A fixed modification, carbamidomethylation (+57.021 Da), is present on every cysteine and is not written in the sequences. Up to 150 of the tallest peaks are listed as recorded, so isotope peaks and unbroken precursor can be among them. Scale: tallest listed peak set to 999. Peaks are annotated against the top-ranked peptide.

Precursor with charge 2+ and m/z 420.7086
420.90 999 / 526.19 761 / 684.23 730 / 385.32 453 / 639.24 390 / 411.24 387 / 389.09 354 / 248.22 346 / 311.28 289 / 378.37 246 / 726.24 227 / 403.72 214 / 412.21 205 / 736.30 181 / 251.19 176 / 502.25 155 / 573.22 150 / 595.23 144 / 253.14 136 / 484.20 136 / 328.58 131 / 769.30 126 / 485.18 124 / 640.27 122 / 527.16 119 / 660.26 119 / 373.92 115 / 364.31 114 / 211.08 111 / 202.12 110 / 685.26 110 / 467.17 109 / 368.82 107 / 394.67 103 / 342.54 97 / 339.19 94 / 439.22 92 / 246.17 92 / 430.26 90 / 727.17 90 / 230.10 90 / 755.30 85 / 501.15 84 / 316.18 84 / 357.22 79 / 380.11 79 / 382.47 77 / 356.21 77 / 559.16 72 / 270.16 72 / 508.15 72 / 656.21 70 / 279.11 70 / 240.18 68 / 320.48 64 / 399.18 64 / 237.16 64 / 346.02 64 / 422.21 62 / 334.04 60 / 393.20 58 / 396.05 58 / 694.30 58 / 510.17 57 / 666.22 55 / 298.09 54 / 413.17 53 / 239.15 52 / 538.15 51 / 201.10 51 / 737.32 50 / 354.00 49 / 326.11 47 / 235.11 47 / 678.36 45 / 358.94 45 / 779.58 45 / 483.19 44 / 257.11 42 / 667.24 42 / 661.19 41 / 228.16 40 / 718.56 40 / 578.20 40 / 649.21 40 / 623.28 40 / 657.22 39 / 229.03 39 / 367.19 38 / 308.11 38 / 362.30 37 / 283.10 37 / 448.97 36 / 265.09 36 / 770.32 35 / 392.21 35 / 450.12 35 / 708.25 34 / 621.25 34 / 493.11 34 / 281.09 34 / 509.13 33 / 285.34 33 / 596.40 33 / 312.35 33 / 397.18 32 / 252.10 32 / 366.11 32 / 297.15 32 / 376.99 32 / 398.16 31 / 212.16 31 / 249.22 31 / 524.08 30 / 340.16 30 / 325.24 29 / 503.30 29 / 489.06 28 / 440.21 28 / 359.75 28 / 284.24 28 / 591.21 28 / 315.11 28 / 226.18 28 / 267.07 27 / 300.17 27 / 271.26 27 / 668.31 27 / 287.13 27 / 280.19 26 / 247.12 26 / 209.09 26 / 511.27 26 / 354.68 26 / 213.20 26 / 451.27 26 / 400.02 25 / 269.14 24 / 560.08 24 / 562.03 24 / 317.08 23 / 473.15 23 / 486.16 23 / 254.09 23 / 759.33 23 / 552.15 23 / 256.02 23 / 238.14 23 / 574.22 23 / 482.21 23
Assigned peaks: b2 202.12, y2 248.22, a3 287.13, b3-H2O 297.15, b3-NH3 298.09, b3 315.11, y3 411.24, b4 430.26, y4 526.19, y4 iso1 527.16, y5 639.24, y5 iso1 640.27, b6 694.30, y6 726.24, y6 iso1 727.17
Plausible peptides:
1. NSLDYTK (confidence 0.99)
Modifications: none | Chemical formula: C36H57N9O14 | Matched intensity: 21% | Backbone bonds with an ion: 6 of 6 | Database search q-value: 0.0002 | Species: Bacillus subtilis | Observed mass: 839.403 Da

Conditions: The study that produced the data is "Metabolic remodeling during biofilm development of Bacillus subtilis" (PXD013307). The specimen is from Bacillus subtilis subsp. subtilis NCIB 3610 = ATCC 6051 = DSM 10. Conditions of this sample: strain: NCIB 3610; material: pellicle biofilm cells; time: 28 h. The sample was digested using trypsin. Fragmentation = HCD. The fragment scans are low resolution (about ±0.5 m/z).